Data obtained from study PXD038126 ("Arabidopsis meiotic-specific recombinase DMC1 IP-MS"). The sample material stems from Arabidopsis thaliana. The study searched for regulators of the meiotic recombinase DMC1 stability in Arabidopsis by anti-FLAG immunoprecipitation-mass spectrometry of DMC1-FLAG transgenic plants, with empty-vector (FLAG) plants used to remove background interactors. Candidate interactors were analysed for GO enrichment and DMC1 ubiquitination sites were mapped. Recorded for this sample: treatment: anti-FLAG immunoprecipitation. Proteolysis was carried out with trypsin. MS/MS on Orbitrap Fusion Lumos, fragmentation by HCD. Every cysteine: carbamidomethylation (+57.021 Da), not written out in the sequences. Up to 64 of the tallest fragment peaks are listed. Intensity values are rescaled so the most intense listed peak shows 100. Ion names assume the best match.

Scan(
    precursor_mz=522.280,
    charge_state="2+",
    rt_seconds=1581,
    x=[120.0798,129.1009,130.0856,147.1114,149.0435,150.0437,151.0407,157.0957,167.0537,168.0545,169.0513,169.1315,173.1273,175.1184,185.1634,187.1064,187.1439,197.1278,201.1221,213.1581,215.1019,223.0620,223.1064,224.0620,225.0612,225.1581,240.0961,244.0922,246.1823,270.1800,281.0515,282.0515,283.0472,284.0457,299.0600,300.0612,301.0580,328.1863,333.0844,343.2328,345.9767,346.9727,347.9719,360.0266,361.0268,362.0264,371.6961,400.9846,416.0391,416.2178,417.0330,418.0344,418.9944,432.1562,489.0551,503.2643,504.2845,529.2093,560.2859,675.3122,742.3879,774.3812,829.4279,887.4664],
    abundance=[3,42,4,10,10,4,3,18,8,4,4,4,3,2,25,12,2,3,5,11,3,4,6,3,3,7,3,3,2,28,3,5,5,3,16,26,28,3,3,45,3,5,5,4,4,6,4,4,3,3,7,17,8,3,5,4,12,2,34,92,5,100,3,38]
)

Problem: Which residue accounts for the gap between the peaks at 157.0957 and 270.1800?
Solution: Taking the difference yields 113.0843, in agreement with leucine or isoleucine (L/I), residue mass 113.0841.

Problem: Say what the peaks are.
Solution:
* 147.1114 = y1 +K
* 246.1823 = y2 +V
* 343.2328 = y3 +P
* 503.2643 = y4 +C
* 560.2859 = y5 +G
* 675.3122 = y6 +D
* 774.3812 = y7 +V
* 887.4664 = y8 +I
* 157.0957 = b2 +GV
* 270.1800 = b3 +I
* 130.0856 = y1-NH3
* 129.1009 = a2
* 169.1315 = internal-PV-CO
* 185.1634 = internal-VI-CO
* 187.1064 = internal-VD-CO
* 197.1278 = internal-PV
* 213.1581 = internal-VI
* 215.1019 = internal-VD
* 328.1863 = internal-IVD
* 333.0844 = internal-DGC
* 432.1562 = internal-VDGC

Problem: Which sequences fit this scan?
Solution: GVIVDGCPVK
Estimated confidence: 99%

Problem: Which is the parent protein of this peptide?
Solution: Oligopeptide transporter 4 (OPT4, Q9FME8), residues 720 to 729 (shared; other genes: 3).

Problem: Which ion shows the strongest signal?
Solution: For m/z 774.3812, the assignment is y7: the last 7 residues (VDGCPVK), charge 1+.

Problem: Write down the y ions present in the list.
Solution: y1, y2, y3, y4, y5, y6, y7 and y8.